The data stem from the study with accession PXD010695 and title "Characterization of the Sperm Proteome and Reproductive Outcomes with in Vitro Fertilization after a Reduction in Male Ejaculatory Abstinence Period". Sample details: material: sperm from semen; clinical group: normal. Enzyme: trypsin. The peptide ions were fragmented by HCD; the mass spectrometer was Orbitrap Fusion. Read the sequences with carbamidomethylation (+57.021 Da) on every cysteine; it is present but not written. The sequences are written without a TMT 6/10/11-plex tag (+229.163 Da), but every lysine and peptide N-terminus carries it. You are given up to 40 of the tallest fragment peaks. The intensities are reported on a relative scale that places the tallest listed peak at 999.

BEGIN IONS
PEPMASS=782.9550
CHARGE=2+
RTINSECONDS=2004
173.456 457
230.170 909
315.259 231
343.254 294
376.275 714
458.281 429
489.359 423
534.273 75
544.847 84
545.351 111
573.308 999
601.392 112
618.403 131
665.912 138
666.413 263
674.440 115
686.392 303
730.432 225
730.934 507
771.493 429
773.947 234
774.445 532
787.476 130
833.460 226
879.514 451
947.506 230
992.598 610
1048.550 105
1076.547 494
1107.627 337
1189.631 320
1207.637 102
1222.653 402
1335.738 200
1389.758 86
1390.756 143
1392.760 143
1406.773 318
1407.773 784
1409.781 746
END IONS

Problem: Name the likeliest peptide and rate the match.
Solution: IDDIFNEIK [confident]

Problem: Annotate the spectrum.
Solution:
y1	376.275
y2	489.359
y3	618.403
y5	879.514
y6	992.598
y7	1107.627
y8	1222.653
b1	343.254
b2	458.281
b3	573.308
b4	686.392
b5	833.460
b6	947.506
b7	1076.547
b8	1189.631
a1	315.259
a7	1048.550
precursor-H2O++	773.947
precursor-NH3++	774.445
tag ion	230.170

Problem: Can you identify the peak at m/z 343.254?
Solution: The signal at m/z 343.254 is annotated b1: the first residue (I), charge 1+.

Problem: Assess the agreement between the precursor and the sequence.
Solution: theoretical_mz=782.9530; error=+2.6 ppm.

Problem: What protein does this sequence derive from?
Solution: Cilia- and flagella-associated protein 251 (CFAP251, Q8TBY9), residues 1003 to 1011.